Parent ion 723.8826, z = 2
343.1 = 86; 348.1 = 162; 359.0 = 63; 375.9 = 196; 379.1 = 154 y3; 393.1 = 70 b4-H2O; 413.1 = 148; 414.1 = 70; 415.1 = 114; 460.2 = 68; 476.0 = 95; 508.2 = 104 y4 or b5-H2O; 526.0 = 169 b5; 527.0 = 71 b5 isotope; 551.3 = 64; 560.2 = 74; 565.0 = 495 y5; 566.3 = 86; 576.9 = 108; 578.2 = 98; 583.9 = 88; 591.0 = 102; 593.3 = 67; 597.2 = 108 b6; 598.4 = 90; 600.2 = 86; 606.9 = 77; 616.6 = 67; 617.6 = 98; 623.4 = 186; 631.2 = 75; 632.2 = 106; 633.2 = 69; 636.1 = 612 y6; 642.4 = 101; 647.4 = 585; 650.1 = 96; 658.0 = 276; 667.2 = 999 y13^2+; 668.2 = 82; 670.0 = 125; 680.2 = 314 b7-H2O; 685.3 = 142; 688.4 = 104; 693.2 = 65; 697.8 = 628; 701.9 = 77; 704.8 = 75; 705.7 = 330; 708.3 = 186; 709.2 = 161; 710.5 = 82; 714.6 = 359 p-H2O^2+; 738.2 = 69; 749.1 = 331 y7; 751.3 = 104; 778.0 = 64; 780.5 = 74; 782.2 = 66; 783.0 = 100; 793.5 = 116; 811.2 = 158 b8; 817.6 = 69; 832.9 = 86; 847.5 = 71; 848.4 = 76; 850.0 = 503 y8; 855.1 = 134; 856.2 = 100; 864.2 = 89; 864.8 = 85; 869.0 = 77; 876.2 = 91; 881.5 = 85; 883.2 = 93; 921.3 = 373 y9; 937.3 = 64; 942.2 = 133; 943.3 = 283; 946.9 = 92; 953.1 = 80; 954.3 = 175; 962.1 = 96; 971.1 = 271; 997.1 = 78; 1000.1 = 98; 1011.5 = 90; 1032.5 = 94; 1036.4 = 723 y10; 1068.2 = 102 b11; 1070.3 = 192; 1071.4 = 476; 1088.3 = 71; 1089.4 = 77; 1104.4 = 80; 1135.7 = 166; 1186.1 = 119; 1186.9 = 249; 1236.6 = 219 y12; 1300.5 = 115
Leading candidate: IPTVDATIAGEFGR, 99%
Modified residues: none | Intensity explained: 36% | Precursor neutral mass: 1445.751 Da | Residues the ladder does not order: T3-V4, G10-E11, F12-R14

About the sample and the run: Digestion was done with trypsin. Peptides were fragmented with CID and the spectra were recorded on Orbitrap Fusion Lumos. Low-resolution MS/MS; allow 0.5 m/z on fragment masses.